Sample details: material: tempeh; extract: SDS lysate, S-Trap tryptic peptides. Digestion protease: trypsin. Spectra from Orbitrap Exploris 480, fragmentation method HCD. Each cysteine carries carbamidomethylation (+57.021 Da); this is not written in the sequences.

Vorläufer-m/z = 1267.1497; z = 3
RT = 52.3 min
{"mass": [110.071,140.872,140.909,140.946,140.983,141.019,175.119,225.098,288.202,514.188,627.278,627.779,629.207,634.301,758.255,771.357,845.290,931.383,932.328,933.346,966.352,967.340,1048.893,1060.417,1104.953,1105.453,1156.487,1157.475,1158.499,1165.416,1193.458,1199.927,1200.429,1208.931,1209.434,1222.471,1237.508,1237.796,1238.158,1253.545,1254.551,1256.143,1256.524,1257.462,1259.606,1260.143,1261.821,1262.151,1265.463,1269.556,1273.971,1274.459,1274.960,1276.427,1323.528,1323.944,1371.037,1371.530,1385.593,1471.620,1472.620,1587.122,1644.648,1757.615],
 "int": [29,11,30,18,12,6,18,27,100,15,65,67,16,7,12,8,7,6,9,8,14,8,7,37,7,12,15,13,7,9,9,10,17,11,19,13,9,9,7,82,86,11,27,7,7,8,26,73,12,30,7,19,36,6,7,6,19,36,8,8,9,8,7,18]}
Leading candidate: HSSSDDESSKPCCDLCMCTASMPPQCHCADIR 0.99
PTMs: only the fixed ones | Error: -3.0 ppm | Matched intensity: 54% | Backbone bonds with an ion: 17 of 31 | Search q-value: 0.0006 | Observed mass: 3798.427 Da | Order not fixed by the main ion series: H1-S2, S3-D5, C12-C16, M17-A20, S21-M22, P24-Q25, C28-D30
Labelled peaks: 110.071 (H immonium); 175.119 (y1); 225.098 (b2); 288.202 (y2); 514.188 (b5); 627.278 (y10++); 627.779 (y10++ 13C); 629.207 (b6); 634.301 (y5); 758.255 (b7); 771.357 (y6); 845.290 (b8); 931.383 (y7); 932.328 (b9); 933.346 (b16++); 1060.417 (b10); 1156.487 (y9); 1157.475 (b11); 1199.927 (b21-NH3++); 1200.429 (b21-NH3++ 13C); 1253.545 (y10); 1254.551 (y10 13C); 1273.971 (b22++); 1471.620 (y12); 1472.620 (y12 13C)